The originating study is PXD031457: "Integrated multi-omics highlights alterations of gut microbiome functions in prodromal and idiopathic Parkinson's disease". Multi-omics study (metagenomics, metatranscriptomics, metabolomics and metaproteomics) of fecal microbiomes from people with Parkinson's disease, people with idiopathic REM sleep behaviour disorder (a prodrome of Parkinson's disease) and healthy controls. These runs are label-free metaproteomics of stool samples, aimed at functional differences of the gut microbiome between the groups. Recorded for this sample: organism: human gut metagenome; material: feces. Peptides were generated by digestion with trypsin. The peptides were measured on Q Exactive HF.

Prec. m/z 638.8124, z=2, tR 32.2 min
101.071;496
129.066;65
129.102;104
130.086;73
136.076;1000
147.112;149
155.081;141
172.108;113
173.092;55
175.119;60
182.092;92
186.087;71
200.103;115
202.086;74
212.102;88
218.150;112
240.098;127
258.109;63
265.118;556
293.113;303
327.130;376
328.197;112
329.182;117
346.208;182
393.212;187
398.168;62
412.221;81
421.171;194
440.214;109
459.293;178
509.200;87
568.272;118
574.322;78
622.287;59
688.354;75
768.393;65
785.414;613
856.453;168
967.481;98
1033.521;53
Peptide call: YEQAPNDIQAK 0.99
PTMs: none
Monoisotopic mass: 1275.6095 Da
Error: +0.6 ppm
Matched intensity: 87%
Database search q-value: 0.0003
Observed mass: 1275.610 Da
Residues whose order the peaks leave open: Y1-E2, P5-N6
What each peak is: 147.112 y1; 218.150 y2; 346.208 y3; 459.293 y4; 574.322 y5; 785.414 y7; 393.212 y7++; 856.453 y8; 293.113 b2; 421.171 b3; 129.102 y1-H2O; 130.086 y1-NH3; 328.197 y3-H2O; 329.182 y3-NH3; 768.393 y7-NH3; 967.481 y9-NH3; 265.118 a2; 172.108 int. QA-CO; 200.103 int. QA; 212.102 int. PN; 240.098 int. EQ-H2O; 258.109 int. EQ; 327.130 int. PND; 398.168 int. APND; 440.214 int. PNDI; 568.272 int. PNDIQ; 101.071 imm(Q); 136.076 imm(Y)